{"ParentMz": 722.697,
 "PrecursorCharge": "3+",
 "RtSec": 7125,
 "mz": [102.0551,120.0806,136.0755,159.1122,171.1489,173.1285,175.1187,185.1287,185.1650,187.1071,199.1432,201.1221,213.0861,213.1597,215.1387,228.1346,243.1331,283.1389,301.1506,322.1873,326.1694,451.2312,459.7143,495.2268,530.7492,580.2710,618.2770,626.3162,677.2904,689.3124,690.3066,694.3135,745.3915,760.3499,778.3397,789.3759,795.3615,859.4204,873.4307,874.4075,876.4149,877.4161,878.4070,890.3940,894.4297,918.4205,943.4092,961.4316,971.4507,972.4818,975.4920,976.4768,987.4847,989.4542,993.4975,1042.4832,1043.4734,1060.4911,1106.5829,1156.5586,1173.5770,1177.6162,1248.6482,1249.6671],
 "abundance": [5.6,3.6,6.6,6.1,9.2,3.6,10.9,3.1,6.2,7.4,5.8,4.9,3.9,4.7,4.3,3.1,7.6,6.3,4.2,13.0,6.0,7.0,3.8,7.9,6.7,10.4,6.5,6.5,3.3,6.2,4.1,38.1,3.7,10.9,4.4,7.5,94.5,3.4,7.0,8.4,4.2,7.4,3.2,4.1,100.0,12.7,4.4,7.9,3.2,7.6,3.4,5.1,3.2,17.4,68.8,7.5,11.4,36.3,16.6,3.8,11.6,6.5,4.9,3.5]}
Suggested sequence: VSNPDLYEAAIVVTNEEFR
Confidence: firm, 99%
Close rivals: none
Modifications: none | Calculated monoisotopic mass: 2165.0641 Da | Share of listed intensity explained: 84% | Bonds covered: 15 of 18 | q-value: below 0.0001 | Order taken from the database: V1-S2, P4-L6
Peak annotations: y1 = 175.12; y2 = 322.19; y3 = 451.23; y4 = 580.27; y5 = 694.31; y6 = 795.36; y7 = 894.43; y8 = 993.50; y9 = 1106.58; y10 = 1177.62; y11 = 1248.65; b2 = 187.11; b3 = 301.15; b6 = 626.32; b7 = 789.38; b8 = 918.42; b9 = 989.45; b10 = 1060.49; b11 = 1173.58; y5-NH3 = 677.29; y6-NH3 = 778.34; y7-H2O = 876.41; y8-H2O = 975.49; y8-NH3 = 976.48; b3-H2O = 283.14; b9-H2O = 971.45; b10-H2O = 1042.48; b10-NH3 = 1043.47; b11-NH3 = 1156.56; a2 = 159.11; int(VV-CO) = 171.15; int(VT-CO) = 173.13; int(AI) = 185.13; int(IV-CO) = 185.17; int(VV) = 199.14; int(VT) = 201.12; int(PD) = 213.09; int(IV) = 213.16; int(PDL) = 326.17; int(PDLYE) = 618.28; int(PDLYEA) = 689.31; immonium E = 102.06; immonium F = 120.08; immonium Y = 136.08

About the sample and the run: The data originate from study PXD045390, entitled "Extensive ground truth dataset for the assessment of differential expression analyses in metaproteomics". Digest: trypsin. How were the spectra acquired? On Orbitrap Exploris 480, using HCD.